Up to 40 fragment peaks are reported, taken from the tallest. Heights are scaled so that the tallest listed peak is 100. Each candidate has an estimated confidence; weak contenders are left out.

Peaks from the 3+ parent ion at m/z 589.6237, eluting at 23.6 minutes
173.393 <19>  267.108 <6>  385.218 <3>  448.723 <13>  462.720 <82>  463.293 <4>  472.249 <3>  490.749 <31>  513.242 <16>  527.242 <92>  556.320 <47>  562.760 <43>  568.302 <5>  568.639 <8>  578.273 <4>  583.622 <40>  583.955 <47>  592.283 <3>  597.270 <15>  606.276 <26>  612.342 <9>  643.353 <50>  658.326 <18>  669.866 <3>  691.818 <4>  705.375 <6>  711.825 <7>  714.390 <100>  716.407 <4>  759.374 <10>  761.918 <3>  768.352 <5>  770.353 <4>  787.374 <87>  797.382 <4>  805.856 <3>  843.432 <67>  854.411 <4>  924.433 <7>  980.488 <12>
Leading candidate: RVESWEHEASPNLGR
Reliability: confident, 99%
Mods: none; Bond coverage: 9 of 14; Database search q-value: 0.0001; Organism: Ferrimicrobium acidiphilum; Stretches of unproven order: R1-E3, P11-N12, L13-R15
Fragment matches: 556.320 y5; 643.353 y6; 714.390 y7; 843.432 y8; 980.488 y9; 490.749 y9^2; 385.218 b3; 472.249 b4; 658.326 b5; 787.374 b6; 924.433 b7; 462.720 b7^2; 527.242 b8^2; 562.760 b9^2; 606.276 b10^2; 711.825 b12^2; 770.353 b6-17; 597.270 b10-18^2; 759.374 a6; 583.622 p-18^3; 267.108 int. EH; 583.955 p-18^3+i

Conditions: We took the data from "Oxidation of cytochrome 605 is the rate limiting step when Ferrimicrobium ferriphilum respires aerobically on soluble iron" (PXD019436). The sample is from Ferrimicrobium acidiphilum DSM 19497. Conditions of this sample: run type: fraction series; strain: DSM 19497; material: cells; fraction: basic reverse phase fraction 05. enzyme=trypsin. Spectra were acquired by HCD fragmentation; the instrument was Orbitrap Fusion.